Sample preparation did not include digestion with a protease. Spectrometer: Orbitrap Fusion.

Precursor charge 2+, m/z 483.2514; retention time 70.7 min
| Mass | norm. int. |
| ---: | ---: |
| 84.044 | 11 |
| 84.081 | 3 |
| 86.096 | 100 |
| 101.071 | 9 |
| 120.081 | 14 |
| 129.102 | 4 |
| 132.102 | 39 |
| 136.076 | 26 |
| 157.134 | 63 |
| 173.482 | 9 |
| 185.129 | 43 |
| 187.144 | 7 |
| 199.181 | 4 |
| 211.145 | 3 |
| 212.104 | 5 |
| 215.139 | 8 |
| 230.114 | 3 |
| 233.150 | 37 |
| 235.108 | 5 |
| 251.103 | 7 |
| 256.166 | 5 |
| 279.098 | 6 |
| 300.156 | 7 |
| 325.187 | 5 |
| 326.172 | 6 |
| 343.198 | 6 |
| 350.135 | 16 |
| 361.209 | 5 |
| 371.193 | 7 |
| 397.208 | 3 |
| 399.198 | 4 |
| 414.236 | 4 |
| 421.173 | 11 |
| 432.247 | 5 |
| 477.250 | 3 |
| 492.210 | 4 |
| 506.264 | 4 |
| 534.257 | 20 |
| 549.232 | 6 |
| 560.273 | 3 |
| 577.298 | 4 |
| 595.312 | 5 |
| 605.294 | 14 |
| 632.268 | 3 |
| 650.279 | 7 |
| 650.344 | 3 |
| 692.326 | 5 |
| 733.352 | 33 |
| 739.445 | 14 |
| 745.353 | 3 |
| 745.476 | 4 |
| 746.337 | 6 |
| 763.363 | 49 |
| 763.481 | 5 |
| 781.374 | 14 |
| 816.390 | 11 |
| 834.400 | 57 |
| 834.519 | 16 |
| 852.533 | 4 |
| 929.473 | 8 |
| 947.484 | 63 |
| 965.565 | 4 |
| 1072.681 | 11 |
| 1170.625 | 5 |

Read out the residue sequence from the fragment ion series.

Precursor (2+) at m/z 483.2514: neutral mass 964.488 Da.

Starting from water plus a proton (19.018), the y series reads from the C-terminus:
y1 132.102: +113.084 = L/I
y2 233.150: +101.048 = T
y3 361.209: +128.059 = Q
y4 432.247: +71.038 = A
y5 595.312: +163.065 = Y
y? 781.374: +186.062 = a gap that could be W, or A + D, or E + G
Subtract the last y ion from the whole peptide (MH+): 184.12 = a gap that could be A + L/I

We read the b series from the N-terminus, starting from a proton (1.007):
b2 185.129: +184.122 = a gap that could be A + L/I
b3 256.166: +71.037 = A
b4 371.193: +115.027 = D
b5 534.257: +163.064 = Y
b6 605.294: +71.037 = A
b7 733.352: +128.058 = Q
b8 834.400: +101.048 = T
Taking water and the last b ion from MH+ leaves 113.08 = L/I

That gives [184.122 Da]ADYAQTL; these steps do not settle the rest. Any L could be I.

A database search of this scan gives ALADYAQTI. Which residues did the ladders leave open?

The gap of 184.122 is AL, calculated 184.121.
Total: 964.487 Da calculated, 964.488 Da from the precursor.

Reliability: almost certain, 99%
Annotated peaks: 132.10 y1, 233.15 y2, 361.21 y3, 432.25 y4, 595.31 y5, 781.37 y7, 185.13 b2, 256.17 b3, 371.19 b4, 534.26 b5, 605.29 b6, 733.35 b7, 834.40 b8, 215.14 y2-H2O, 343.20 y3-H2O, 414.24 y4-H2O, 577.30 y5-H2O, 692.33 y6-H2O, 763.36 y7-H2O, 816.39 b8-H2O, 157.13 a2, 506.26 a5, 212.10 internal QT-H2O, 230.11 internal QT, 235.11 internal YA, 251.10 internal DY-CO, 279.10 internal DY, 300.16 internal LAD, 350.14 internal ADY, 421.17 internal ADYA, 84.04 Q-NH3 immonium, 86.10 L/I immonium, 101.07 Q immonium, 136.08 Y immonium